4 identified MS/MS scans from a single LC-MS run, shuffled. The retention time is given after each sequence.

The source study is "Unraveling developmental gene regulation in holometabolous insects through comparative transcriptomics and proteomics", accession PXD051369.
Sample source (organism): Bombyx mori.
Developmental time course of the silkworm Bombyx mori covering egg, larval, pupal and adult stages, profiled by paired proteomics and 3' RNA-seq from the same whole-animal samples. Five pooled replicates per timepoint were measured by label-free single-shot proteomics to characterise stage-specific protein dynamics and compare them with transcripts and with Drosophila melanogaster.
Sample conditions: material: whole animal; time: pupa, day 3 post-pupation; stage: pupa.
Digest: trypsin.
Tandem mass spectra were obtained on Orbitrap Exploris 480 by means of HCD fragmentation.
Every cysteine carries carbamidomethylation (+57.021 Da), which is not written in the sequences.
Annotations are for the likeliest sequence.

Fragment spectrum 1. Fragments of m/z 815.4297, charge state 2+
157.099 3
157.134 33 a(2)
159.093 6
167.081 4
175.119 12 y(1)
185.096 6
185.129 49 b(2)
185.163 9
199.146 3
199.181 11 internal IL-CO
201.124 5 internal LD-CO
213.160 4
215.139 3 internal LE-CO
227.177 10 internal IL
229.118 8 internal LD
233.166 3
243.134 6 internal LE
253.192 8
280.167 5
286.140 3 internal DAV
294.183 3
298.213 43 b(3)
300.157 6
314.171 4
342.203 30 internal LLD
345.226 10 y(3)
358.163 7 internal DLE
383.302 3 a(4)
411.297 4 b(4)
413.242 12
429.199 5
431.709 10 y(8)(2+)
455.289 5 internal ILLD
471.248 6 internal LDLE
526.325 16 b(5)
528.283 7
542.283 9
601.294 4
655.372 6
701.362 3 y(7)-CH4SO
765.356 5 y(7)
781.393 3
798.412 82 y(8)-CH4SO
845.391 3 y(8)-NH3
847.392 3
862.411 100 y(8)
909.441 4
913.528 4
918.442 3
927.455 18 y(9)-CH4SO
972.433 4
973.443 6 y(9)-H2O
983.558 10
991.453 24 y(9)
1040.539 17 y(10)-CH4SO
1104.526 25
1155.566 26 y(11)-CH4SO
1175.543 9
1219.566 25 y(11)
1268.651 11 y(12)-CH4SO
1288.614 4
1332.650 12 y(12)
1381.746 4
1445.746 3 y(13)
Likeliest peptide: AILLDLEPGTM[Oxidation]DAVR (0.99)
tR = 96.3 min

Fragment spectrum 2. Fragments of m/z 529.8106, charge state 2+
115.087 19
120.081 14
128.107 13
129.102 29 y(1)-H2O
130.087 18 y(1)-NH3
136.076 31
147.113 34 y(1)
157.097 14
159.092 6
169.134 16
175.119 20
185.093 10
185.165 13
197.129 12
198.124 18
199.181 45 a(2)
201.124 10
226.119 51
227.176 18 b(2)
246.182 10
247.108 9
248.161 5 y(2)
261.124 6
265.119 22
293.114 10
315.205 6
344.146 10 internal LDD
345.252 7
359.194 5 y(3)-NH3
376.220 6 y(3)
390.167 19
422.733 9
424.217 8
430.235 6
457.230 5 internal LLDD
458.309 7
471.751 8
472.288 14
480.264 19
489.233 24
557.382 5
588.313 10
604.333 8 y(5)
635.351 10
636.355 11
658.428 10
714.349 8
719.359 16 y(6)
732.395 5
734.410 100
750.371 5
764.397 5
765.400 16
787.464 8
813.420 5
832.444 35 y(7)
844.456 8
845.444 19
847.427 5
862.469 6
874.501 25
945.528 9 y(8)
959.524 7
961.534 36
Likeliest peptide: ILLDDIQTK (0.99)
tR = 72.4 min

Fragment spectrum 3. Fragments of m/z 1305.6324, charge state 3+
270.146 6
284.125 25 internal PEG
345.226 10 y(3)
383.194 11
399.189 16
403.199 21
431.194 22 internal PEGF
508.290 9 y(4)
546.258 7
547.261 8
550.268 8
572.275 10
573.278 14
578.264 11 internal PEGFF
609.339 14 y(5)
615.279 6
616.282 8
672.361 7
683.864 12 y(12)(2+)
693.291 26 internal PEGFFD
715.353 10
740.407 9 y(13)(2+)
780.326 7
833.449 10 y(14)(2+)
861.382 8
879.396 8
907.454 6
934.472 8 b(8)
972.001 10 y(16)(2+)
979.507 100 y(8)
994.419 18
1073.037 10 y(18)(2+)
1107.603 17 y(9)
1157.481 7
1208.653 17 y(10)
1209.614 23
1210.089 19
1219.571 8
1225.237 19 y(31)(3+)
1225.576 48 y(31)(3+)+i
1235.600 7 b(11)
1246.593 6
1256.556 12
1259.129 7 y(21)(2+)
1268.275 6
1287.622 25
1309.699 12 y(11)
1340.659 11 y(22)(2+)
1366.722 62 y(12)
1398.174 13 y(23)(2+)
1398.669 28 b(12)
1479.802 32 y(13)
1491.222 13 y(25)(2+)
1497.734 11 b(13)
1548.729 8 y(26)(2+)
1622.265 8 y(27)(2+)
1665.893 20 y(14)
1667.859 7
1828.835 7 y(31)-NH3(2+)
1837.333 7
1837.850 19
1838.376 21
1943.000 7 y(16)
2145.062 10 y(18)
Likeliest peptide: LKPEGFFDSVDYVCISDNYWLGTTKPCITYGLR (0.99)
tR = 111.4 min

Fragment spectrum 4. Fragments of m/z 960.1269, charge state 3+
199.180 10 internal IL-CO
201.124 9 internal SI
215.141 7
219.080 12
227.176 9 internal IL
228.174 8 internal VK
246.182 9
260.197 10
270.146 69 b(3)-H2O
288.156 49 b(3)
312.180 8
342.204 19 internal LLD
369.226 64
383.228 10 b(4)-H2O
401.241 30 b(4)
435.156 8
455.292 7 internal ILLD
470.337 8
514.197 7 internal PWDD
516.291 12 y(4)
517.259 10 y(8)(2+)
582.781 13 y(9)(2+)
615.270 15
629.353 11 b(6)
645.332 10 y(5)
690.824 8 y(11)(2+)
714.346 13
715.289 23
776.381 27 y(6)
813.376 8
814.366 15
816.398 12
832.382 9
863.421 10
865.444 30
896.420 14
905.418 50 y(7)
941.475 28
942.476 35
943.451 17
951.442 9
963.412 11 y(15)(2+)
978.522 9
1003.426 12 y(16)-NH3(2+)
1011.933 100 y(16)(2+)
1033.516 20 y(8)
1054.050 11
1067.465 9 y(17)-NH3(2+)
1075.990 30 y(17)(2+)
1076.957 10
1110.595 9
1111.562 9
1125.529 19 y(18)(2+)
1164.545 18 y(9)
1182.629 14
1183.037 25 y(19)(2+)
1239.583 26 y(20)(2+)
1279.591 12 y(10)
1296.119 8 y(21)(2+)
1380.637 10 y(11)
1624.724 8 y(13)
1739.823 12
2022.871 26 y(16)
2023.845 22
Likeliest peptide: SSILLDVKPWDDETDMKEMENQVR (0.99)
tR = 96.2 min